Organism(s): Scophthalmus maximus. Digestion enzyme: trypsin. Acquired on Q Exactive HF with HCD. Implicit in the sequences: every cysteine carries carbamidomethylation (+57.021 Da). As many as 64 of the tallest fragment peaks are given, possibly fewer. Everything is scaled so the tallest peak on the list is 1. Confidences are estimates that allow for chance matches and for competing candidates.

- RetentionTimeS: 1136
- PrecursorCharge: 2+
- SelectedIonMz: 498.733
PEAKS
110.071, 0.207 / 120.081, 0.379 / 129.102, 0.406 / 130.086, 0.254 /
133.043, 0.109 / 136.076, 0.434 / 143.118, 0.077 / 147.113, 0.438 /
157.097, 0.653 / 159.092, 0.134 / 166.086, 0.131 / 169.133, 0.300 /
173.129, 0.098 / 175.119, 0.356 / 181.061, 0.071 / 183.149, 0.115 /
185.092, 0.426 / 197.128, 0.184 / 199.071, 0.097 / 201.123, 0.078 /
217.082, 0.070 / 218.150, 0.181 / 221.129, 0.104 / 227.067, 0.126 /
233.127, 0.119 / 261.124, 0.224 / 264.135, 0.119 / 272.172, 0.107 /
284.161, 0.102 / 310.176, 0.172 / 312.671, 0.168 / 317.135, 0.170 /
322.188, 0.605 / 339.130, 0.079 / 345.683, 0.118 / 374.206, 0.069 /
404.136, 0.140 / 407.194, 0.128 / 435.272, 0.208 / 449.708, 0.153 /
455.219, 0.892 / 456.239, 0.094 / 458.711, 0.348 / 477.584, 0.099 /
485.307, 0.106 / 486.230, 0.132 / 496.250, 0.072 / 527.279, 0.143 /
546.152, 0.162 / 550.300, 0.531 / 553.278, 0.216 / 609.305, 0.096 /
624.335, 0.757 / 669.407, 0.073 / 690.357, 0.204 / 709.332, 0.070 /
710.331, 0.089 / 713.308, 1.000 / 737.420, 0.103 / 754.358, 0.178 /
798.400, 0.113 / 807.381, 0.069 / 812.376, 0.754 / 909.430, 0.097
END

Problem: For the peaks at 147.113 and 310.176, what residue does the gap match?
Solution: Here the gap is 163.063, a match for tyrosine (Y) with its residue mass of 163.063.

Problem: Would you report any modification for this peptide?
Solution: No, there is none to report.

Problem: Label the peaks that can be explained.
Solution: 147.11 = y1 +K | 310.18 = y2 +Y | 553.28 = y4 +GW | 713.31 = y5 +C | 812.38 = y6 +V | 909.43 = y7 +P | 455.22 = y7++ | 185.09 = b2 +SP | 284.16 = b3 +V | 129.10 = y1-H2O | 130.09 = y1-NH3 | 157.10 = a2 | 404.14 = CGW internal | 133.04 = immonium C(cam) | 136.08 = immonium Y | 159.09 = immonium W

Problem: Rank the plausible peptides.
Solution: SPVCGWYK, 99%

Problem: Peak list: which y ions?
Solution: y1, y2, y4, y5, y6 and y7.